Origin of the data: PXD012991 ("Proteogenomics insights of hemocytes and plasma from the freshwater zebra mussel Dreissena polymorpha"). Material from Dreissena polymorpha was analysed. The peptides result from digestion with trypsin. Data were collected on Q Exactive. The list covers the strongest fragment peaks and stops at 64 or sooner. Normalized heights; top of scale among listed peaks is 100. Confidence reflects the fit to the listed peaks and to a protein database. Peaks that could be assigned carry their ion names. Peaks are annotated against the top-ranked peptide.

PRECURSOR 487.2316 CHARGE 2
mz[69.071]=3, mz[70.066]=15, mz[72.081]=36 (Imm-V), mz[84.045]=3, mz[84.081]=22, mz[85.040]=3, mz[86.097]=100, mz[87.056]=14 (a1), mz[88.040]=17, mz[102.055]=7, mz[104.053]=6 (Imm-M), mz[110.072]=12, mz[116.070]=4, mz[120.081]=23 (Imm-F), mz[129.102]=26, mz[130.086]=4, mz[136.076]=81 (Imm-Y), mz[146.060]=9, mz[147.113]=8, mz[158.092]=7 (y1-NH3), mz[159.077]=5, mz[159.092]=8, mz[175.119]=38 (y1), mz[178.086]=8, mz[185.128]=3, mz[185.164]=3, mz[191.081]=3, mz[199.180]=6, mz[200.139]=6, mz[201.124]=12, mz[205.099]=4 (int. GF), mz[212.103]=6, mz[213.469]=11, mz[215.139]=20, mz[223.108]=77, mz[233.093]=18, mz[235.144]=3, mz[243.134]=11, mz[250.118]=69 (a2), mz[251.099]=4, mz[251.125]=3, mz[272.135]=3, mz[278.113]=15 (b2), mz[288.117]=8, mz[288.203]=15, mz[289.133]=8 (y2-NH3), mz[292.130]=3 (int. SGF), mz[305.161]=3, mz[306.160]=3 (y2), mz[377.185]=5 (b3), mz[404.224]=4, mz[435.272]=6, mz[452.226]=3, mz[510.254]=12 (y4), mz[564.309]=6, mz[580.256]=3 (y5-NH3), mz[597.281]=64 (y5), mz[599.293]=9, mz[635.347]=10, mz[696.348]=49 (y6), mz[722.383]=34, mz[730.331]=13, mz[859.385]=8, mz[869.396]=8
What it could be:
* NYVSGFMR (0.98)
Precursor error: -0.1 ppm; Matched intensity: 44%; Backbone bonds with an ion: 5 of 7; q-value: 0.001; Protein: CAAX prenyl protease 2/Lysostaphin resistance protein A-like domain-containing protein (DPMN_180265, A0A9D4EI83); Position in protein: 112-119; Species: Dreissena polymorpha; Stretches of unproven order: N1-Y2, G5-F6